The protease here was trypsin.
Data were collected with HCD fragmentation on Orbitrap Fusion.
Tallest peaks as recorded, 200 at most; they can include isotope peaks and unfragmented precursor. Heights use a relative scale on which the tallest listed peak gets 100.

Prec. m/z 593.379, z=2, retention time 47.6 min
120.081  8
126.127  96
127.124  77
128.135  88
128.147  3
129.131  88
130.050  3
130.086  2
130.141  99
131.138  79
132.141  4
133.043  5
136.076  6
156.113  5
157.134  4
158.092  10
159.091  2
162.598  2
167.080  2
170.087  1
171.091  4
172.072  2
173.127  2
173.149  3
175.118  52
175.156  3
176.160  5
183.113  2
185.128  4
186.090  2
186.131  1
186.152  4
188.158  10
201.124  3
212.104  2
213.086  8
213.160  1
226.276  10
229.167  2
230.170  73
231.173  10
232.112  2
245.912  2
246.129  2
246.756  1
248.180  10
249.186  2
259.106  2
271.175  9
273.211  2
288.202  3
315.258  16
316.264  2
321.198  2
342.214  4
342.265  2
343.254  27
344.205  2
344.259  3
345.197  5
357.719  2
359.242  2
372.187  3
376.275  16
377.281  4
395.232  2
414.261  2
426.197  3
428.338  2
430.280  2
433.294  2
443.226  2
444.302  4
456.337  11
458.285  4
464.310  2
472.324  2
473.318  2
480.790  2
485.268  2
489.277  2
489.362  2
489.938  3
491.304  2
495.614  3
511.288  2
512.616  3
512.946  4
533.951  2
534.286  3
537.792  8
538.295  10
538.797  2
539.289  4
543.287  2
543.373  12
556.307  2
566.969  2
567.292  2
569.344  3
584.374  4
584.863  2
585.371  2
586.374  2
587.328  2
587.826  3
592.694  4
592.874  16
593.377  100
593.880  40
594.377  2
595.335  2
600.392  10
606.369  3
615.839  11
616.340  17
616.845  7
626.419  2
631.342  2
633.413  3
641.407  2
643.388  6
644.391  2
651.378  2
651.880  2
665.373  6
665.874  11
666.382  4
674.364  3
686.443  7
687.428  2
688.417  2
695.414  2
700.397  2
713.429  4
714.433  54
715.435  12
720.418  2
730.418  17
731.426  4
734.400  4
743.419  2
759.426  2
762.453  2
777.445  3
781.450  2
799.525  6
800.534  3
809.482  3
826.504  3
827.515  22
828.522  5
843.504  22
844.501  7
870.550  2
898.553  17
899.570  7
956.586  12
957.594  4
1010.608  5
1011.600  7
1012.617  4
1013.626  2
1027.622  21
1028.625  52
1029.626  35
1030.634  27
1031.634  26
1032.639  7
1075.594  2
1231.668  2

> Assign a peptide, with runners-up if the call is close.
1. [+229.1629]-LLSGNLALR (secure, 99%)

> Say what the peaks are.
reporter ion at 126.127; reporter ion at 127.124; reporter ion at 128.135; reporter ion at 129.131; reporter ion at 130.141; reporter ion at 131.138; reporter ion 13C at 132.141; y1-NH3 at 158.092; y1 at 175.118; tag ion at 230.170; tag ion 13C at 231.173; y2-NH3 at 271.175; y2 at 288.202; a1 at 315.258; a1 13C at 316.264; y3-NH3 at 342.214; b1 at 343.254; b1 13C at 344.259; y3 at 359.242; internal LSGN at 372.187; a2 at 428.338; b2 at 456.337; y4 at 472.324; b3 at 543.373; y5-NH3 at 569.344; prec-H2O 2+ at 584.374; prec-NH3 2+ at 584.863; prec 2+ at 593.377; prec 2+ 13C at 593.880; prec 2+ 13C2 at 594.377; b4 at 600.392; y6 at 643.388; y6 13C at 644.391; a5 at 686.443; b5 at 714.433; b5 13C at 715.435; y7 at 730.418; y7 13C at 731.426; a6 at 799.525; a6 13C at 800.534; b6 at 827.515; b6 13C at 828.522; y8 at 843.504; y8 13C at 844.501; b7 at 898.553